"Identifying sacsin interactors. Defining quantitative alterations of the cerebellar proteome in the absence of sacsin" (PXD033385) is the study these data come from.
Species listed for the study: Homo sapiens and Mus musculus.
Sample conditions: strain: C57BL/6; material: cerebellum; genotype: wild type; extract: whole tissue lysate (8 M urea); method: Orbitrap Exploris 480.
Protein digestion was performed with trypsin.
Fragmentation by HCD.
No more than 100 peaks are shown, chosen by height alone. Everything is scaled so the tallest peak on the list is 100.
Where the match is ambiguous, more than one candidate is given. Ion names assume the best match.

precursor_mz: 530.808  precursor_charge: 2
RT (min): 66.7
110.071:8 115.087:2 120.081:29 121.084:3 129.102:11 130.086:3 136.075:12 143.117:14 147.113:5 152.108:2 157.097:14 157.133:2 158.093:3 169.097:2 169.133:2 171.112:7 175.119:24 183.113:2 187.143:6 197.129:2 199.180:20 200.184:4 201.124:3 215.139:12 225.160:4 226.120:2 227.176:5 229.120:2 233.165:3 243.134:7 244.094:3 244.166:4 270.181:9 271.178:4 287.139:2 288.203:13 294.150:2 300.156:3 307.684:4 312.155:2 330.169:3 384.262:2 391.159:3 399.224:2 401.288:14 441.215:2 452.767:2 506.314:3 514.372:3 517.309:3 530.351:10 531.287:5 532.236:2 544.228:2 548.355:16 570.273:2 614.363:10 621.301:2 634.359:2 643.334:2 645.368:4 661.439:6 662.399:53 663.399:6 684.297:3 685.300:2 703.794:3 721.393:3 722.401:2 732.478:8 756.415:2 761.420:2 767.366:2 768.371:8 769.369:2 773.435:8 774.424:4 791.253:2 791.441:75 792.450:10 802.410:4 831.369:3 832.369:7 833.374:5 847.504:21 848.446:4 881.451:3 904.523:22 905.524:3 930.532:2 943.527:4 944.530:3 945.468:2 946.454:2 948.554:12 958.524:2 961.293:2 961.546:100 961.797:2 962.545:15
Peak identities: 175.119: y1, 288.203: y2, 401.288: y3, 548.355: y4, 662.399: y5, 791.441: y6, 904.523: y7, 452.767: y7^2, 961.546: y8, 157.097: b2, 270.181: b3, 399.224: b4, 158.093: y1-NH3, 271.178: y2-NH3, 384.262: y3-NH3, 645.368: y5-NH3, 773.435: y6-H2O, 129.102: a2, 143.117: int GL-CO, 171.112: int GL, 199.180: int LL-CO, 215.139: int LE-CO, 227.176: int LL, 243.134: int LE, 244.094: int EN, 300.156: int GLE, 391.159: int ENF, 120.081: imm. F, 121.084: imm. F isotope, 200.184: int LL-CO isotope, 663.399: y5 isotope, 792.450: y6 isotope, 905.524: y7 isotope, 962.545: y8 isotope
Peptide matches:
1) VGLENFLLR - 99%
Elemental formula: C49H81N13O13 | Intensity explained: 67% | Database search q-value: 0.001 | Measured neutral mass: 1059.601 Da | Stretches of unproven order: none